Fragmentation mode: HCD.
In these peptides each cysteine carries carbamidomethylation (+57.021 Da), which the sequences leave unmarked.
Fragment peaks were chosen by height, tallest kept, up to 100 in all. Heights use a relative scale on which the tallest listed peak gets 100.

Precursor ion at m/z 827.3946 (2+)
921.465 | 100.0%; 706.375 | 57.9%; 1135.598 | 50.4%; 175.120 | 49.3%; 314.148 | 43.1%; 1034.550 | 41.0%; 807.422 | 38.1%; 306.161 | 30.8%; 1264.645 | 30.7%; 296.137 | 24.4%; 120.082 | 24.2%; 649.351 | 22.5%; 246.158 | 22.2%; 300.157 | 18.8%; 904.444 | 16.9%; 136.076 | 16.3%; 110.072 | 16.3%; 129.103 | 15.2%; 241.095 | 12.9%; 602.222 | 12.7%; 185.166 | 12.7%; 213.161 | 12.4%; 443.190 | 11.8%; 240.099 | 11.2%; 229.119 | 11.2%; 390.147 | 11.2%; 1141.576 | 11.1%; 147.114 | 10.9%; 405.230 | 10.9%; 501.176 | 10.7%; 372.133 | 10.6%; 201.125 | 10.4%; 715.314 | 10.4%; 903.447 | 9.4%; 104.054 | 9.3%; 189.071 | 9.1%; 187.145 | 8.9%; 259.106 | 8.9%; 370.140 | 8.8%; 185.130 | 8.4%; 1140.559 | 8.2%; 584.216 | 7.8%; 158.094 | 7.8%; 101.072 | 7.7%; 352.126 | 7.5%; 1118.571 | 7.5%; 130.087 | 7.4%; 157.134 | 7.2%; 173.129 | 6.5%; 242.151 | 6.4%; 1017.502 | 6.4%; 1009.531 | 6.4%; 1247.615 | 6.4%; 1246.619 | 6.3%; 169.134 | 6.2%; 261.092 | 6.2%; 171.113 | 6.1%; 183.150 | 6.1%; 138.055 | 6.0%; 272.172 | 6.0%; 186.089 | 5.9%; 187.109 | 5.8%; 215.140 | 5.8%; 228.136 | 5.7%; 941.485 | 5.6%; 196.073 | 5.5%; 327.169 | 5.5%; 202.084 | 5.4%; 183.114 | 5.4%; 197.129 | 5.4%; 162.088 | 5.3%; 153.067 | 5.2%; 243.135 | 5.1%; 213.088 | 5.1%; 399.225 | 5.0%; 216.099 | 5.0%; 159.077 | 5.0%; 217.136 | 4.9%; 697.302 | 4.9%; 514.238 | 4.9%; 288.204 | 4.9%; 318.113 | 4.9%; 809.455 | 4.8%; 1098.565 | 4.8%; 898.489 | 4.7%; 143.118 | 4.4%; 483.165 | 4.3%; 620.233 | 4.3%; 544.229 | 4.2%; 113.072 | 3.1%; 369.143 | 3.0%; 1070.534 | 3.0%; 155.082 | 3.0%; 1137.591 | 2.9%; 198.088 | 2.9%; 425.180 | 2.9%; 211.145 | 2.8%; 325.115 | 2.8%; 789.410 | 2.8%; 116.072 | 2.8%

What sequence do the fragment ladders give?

Converting the precursor at m/z 827.3946 (2+) to neutral mass gives 1652.775 Da.

y series from the C-terminal end, starting value H2O + H+ (19.018):
y1 175.120: +156.102 = R
y2 306.161: +131.041 = M
y3 405.230: +99.069 = V
y5 649.351: +244.121 = a gap consistent with F + P, or L/I + M
y6 706.375: +57.024 = G
y7 807.422: +101.047 = T
y8 921.465: +114.043 = N
y9 1034.550: +113.085 = L/I
y10 1135.598: +101.048 = T
y11 1264.645: +129.047 = E
From the last y ion to the intact peptide (MH+): 389.14 = an unassigned stretch

b series, read from the N-terminus, beginning at a proton (1.007):
b? 202.084: +201.077 = a gap consistent with N + S
b? 259.106: +57.022 = G
b? 390.147: +131.041 = M
b? 620.233: +230.086 = a gap consistent with E + T

These steps get as far as [201.077 Da]GMETLNTG[244.121 Da]VMR, leaving the gaps open. Any L could be I.

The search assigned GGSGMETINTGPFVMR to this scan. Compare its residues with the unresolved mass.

The gap of 201.077 is GGS, calculated 201.075.
The gap of 244.121 is PF, calculated 244.121.
Calculated mass 1652.765 Da; observed 1652.775 Da.

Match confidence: 99%
Annotation:
y1 +R	175.12
y2 +M	306.16
y3 +V	405.23
y5 +PF	649.35
y6 +G	706.38
y7 +T	807.42
y8 +N	921.47
y9 +I	1034.55
y10 +T	1135.60
y11 +E	1264.65
b3 +GGS	202.08
b4 +G	259.11
b5 +M	390.15
b7 +ET	620.23
y1-NH3	158.09
y7-H2O	789.41
y8-H2O	903.45
y8-NH3	904.44
y10-NH3	1118.57
y11-NH3	1247.62
b4-H2O	241.10
b5-H2O	372.13
b6-H2O	501.18
b7-H2O	602.22
b8-H2O	715.31
internal GP	155.08
internal TG	159.08
internal TI-CO	187.15
internal GM	189.07
internal TI-H2O	197.13
internal NT-H2O	198.09
internal TI	215.14
internal NT	216.10
internal IN	228.14
internal ME	261.09
internal GME	318.11
imm. M	104.05
imm. F	120.08